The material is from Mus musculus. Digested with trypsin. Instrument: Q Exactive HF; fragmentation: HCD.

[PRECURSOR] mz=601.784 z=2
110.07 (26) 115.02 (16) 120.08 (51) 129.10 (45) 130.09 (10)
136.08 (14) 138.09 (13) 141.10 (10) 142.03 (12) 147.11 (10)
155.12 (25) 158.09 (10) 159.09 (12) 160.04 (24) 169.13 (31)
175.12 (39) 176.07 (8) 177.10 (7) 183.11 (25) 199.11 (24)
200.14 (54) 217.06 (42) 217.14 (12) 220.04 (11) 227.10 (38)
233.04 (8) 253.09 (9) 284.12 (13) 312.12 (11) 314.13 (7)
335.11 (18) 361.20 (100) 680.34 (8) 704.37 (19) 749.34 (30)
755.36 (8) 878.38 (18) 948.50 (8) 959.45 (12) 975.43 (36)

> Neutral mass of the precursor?
1201.553 Da, from (m/z − 1.00728) × 2.

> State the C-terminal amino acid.
Residue: arginine (R).

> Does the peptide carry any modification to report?
No, there is none to report.

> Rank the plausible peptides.
NLPESWDWR, 0.99

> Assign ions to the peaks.
mz,ion
361.20,y2
200.14,a2
175.12,y1
975.43,y7
749.34,y5
878.38,y6
159.09,Imm-W
158.09,y1-NH3
314.13,internal PES

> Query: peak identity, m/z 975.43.
That peak, m/z 975.43, is y7: the last 7 residues (PESWDWR), charge 1+.

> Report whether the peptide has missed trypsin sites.
It has none.

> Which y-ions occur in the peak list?
y1, y2, y5, y6 and y7.